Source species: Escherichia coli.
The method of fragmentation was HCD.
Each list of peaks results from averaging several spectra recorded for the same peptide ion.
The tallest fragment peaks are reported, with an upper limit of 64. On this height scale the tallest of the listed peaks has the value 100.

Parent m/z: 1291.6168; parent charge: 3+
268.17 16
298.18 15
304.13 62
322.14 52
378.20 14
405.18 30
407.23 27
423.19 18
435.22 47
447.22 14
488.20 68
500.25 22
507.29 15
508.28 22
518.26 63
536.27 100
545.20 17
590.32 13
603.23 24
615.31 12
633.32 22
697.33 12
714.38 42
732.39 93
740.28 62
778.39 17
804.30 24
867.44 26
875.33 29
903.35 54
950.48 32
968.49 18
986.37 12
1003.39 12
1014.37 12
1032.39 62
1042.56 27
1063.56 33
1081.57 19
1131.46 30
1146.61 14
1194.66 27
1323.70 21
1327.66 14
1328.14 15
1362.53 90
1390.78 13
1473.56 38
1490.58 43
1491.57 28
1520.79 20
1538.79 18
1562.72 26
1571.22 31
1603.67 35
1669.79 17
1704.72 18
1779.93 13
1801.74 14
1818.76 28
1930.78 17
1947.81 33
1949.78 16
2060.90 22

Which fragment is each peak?
298.18 int. TPV, 304.13 b3-H2O, 322.14 b3, 378.20 int. YIT, 407.23 a4, 435.22 b4, 488.20 y4, 500.25 int. PMTVA, 507.29 int. PVPGGV, 508.28 a5, 518.26 b5-H2O, 536.27 b5, 545.20 int. EYHD, 603.23 y5, 615.31 b6-H2O, 633.32 b6, 714.38 b7-H2O, 732.39 b7, 740.28 y6, 903.35 y7, 1014.37 y8-H2O, 1032.39 y8, 1042.56 b11, 1081.57 b12-H2O, 1131.46 y9, 1362.53 y11, 1473.56 y12-NH3, 1490.58 y12, 1491.57 y12 isotope, 1562.72 y29-NH3++, 1571.22 y29++, 1603.67 y13, 1704.72 y14, 1801.74 y15-NH3, 1818.76 y15, 1930.78 y16-NH3, 1947.81 y16, 2060.90 y17

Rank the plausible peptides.
1) ASYITPVPGGVGPMTVATLIENTLQAC[Carbamidomethyl]VEYHDPQDE, confident

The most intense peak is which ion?
Ion b5 is the peak at m/z 536.27: the first 5 residues (ASYIT), charge 1+.